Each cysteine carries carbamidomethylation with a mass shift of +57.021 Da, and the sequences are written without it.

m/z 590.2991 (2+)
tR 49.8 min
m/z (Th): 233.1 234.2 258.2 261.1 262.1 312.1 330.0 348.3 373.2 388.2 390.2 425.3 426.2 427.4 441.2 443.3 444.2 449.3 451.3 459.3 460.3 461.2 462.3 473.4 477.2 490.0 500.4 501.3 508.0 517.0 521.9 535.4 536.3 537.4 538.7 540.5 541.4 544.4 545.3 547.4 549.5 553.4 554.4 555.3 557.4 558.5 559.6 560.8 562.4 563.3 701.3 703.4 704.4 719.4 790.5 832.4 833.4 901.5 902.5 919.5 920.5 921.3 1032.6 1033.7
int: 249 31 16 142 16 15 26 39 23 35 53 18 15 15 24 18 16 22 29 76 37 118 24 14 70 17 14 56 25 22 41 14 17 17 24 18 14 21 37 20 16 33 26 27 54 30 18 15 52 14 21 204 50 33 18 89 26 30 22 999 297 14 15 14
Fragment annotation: 390.2 [y3], 461.2 [y4], 703.4 [y6], 832.4 [y7], 919.5 [y8], 261.1 [b2], 348.3 [b3], 477.2 [b4], 719.4 [b6], 373.2 [y3-NH3], 901.5 [y8-H2O], 459.3 [b4-H2O], 701.3 [b6-H2O], 233.1 [a2], 449.3 [a4], 562.4 [a5], 462.3 [y4+i], 704.4 [y6+i], 833.4 [y7+i], 920.5 [y8+i]
Peptide: FISEIEANEK (99%)
Formula: C52H82N12O19
Precursor mass error: +1.5 ppm
Matched intensity: 72%
From protein: Chromosome partition protein Smc (p115, Q5ZZM9)
Organism: Mesomycoplasma hyopneumoniae

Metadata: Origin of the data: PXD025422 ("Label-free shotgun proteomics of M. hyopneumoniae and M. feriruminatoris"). The study covers Mesomycoplasma hyopneumoniae 232 and Mycoplasma feriruminatoris. Experimental condition: strain: 232; material: cells; medium: Hayflick medium without glucose with 0.5% sodium pyruvate; time: 48 h growth. Digestion: trypsin. Acquisition details: instrument LTQ Orbitrap Velos, fragmentation CID. Fragments were measured at unit resolution, so match them within 0.5 m/z.